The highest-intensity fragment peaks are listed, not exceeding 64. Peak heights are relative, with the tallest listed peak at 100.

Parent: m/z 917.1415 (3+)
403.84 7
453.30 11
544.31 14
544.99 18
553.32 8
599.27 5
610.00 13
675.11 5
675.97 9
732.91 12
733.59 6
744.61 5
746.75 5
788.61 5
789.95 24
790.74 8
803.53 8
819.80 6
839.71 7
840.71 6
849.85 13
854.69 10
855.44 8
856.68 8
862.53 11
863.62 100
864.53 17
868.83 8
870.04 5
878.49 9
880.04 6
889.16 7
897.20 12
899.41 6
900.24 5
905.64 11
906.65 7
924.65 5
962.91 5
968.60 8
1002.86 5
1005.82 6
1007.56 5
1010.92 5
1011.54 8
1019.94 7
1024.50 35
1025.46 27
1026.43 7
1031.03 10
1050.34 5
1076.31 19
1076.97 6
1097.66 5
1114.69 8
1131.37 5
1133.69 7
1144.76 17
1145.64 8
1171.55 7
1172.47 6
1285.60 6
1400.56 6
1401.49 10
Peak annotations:
m/z 599.27: y5
m/z 1024.50: y9
m/z 1171.55: y10
m/z 1285.60: y11
m/z 1400.56: y12
m/z 403.84: b6^2+
m/z 905.64: b7
m/z 453.30: b7^2+
m/z 553.32: b9^2+
m/z 732.91: b12^2+
m/z 789.95: b13^2+
m/z 863.62: b14^2+
m/z 1076.31: b18^2+
m/z 1144.76: b19^2+
m/z 854.69: b14-H2O^2+
m/z 906.65: b7 13C
m/z 1025.46: y9 13C
m/z 1172.47: y10 13C
Possible sequences:
1. (tmt)-AALPSHVVTMLDNFPTNLHPMSQ: 99%
Modified residues: a TMT 6/10/11-plex tag on the N-terminus
Chemical formula: C119[13C]4H194N31[15N]O35S2
Precursor error: +3.5 ppm
Matched intensity: 48%
Neutral mass: 2748.403 Da
Residues the ladder does not order: A1-H6, V8-T9, M10-L11, P15-L18, P20-Q23

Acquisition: The sample derives from Mus musculus. The study developed a mass spectrometric method to detect selenium incorporated into proteins in place of sulfur, focusing on thermogenic adipose tissue in mice. It examined facultative selenocysteine incorporation at cysteine sites such as UCP1 C253 and the effect of dietary selenium supplementation. Protein cleavage by trypsin. Setup: LTQ Orbitrap Velos, CID. The fragment scans are low resolution (about ±0.5 m/z).